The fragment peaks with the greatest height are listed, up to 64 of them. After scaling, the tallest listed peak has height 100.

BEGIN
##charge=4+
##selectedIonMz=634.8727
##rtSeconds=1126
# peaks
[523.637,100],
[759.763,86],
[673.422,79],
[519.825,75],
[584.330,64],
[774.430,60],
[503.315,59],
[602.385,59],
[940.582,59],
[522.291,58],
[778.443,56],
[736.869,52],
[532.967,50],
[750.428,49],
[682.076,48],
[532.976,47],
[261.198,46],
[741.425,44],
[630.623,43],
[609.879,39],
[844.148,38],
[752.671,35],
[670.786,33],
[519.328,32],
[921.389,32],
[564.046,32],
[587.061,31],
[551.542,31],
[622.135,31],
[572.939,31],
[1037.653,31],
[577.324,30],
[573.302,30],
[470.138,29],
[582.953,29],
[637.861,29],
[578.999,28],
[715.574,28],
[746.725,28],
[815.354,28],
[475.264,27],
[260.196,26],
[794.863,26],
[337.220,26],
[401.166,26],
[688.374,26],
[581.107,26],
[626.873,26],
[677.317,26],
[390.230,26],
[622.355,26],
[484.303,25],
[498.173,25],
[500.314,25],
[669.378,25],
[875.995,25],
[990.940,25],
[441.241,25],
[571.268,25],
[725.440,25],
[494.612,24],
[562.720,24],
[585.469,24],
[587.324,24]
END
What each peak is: y2 at 260.196 | y4 at 503.315 | y5 at 602.385 | y6 at 673.422 | y6^2+ at 337.220 | y9 at 940.582 | y10 at 1037.653 | y10^2+ at 519.328 | b9^2+ at 522.291 | b13^2+ at 750.428 | b14^3+ at 532.967 | b16^2+ at 875.995 | b16^3+ at 584.330 | b21^3+ at 759.763 | b10-18^2+ at 577.324 | b13-18^2+ at 741.425 | prec-17^4+ at 630.623
Candidate: TDKEKAEKLKQSLPPGLAVKDLK
Estimated probability: 0.90
Modified residues: none | Precursor mass error: -0.7 ppm | Matched intensity: 34% | Bonds covered: 8 of 22 | From protein: Large ribosomal subunit protein eL38 (Rpl38, Q9JJI8) | Position in protein: 48-70 | Order not shown by the fragments: T1-L9, K10-L13, P15-G16, K20-D21, L22-K23

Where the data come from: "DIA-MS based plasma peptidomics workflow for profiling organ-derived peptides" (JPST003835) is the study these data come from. Taxonomy: Mus musculus. Conditions of this sample: material: pancreas; extract: endogenous peptide extract. The peptides went into the measurement without being digested by a protease. Mass spectrometer used: timsTOF HT.